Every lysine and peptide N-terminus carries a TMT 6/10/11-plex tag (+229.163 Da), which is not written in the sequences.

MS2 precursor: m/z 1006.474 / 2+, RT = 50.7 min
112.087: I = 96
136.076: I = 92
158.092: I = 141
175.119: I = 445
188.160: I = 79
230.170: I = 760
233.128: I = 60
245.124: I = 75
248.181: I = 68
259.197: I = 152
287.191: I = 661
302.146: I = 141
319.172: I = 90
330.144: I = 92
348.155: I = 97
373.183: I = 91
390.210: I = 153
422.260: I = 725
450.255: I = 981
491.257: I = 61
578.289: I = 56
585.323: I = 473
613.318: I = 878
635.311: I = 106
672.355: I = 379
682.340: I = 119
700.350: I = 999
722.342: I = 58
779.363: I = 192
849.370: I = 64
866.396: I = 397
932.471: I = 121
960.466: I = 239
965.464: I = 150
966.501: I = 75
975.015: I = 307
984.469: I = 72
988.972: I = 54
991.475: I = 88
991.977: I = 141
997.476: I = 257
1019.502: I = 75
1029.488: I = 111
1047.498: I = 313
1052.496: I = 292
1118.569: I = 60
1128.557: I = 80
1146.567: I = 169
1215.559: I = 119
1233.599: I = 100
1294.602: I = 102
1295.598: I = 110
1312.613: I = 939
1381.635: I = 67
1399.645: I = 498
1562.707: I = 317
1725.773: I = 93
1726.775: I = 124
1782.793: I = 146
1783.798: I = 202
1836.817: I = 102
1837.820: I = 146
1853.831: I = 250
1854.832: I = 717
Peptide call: GYYSPYSVSGSGSTAGSR (prob. 0.99)
Modified residues: only the fixed ones | Share of listed intensity explained: 84% | Cleavages seen: 16 of 17 | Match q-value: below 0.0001 | Source protein: Plectin (PLEC, A0A9L0RSR0) | Location: 4703-4720 | Organism: Equus caballus | Neutral mass: 2010.933 Da
Peak labels: 700.35 = b4, 450.26 = b2, 1312.61 = y14, 613.32 = b3, 230.17 = whole tag, 422.26 = a2, 287.19 = b1, 1399.65 = y15, 585.32 = a3, 175.12 = y1, 866.40 = y10, 672.36 = a4, 1562.71 = y16, 1047.50 = b7, 1052.50 = y12, 997.48 = p-H2O²⁺, 960.47 = b6, 779.36 = y9, 1146.57 = b8, 390.21 = y4, 259.20 = a1, 965.46 = y11, 158.09 = y1-NH3, 302.15 = y3-NH3, 1726.78 = y17 isotope, 932.47 = a6, 1215.56 = y13, 682.34 = b4-H2O, 1029.49 = b7-H2O, 1295.60 = y14-H2O isotope, 635.31 = y7, 1294.60 = y14-H2O, 1233.60 = b9, 348.16 = internal-YSP, 112.09 = imm. R-NH3, 1725.77 = y17, 330.14 = internal-YSP-H2O, 136.08 = imm. Y, 373.18 = y4-NH3, 319.17 = y3, 1128.56 = b8-H2O, 245.12 = y2-NH3, 1019.50 = a7, 1381.64 = y15-H2O, 849.37 = y10-NH3, 491.26 = y5, 1118.57 = a8, 722.34 = y8, 578.29 = y6

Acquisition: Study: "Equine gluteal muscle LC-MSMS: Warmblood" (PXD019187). This sample is of Equus caballus origin. Sample details: strain: Warmblood; material: gluteus medius muscle; mixed groups: myofibrillar myopathy and control horses in one TMT10 set; extract: RIPA buffer protein extract, tryptic peptides. Enzyme: trypsin. Measurements were performed with Q Exactive HF as the instrument.